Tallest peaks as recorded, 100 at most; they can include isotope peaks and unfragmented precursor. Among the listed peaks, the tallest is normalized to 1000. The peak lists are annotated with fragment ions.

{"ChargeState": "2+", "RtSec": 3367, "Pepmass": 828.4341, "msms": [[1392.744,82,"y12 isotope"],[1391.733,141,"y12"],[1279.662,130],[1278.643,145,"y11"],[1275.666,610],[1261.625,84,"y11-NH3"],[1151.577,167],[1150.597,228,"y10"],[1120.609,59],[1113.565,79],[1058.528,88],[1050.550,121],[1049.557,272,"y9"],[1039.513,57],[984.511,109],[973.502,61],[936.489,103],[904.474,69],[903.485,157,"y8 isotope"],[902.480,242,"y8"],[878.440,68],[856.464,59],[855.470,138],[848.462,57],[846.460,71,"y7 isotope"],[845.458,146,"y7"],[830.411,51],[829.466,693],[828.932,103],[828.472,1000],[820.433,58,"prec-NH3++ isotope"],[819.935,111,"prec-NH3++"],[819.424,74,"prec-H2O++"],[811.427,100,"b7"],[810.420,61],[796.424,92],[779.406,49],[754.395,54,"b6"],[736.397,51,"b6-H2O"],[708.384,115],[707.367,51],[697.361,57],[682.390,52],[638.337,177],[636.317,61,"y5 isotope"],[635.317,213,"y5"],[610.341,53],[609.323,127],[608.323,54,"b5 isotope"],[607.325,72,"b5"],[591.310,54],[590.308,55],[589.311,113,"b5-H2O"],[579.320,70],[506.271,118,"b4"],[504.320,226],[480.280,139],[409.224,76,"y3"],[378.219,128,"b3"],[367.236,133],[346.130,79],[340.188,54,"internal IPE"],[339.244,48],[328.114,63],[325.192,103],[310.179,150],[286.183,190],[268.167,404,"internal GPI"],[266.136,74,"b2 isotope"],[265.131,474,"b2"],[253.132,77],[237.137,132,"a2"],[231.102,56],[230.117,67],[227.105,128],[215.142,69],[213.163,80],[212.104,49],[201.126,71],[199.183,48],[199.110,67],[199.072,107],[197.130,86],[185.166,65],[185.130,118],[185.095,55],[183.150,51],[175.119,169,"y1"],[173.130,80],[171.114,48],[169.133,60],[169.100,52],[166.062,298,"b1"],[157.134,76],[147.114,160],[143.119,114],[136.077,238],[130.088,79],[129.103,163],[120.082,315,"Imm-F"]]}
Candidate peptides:
  [+27.9949]-HVLQTFGPIPEFSR (strong)
Modified residues: formylation on the N-terminus; Formula: C77H114N20O21; Calculated mass: 1654.8467 Da; Precursor mass error: +4.2 ppm; Neutral mass: 1654.854 Da; Stretches of unproven order: P8-I9, P10-E11, F12-S13

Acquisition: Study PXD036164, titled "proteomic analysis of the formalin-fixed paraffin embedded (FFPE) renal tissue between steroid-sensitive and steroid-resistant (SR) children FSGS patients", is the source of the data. The sample was prepared from Homo sapiens. The sample: material: kidney biopsy, formalin-fixed paraffin-embedded; clinical group: focal segmental glomerulosclerosis (children). Enzymatic digestion was performed using trypsin. Acquisition: HCD on Q Exactive HF.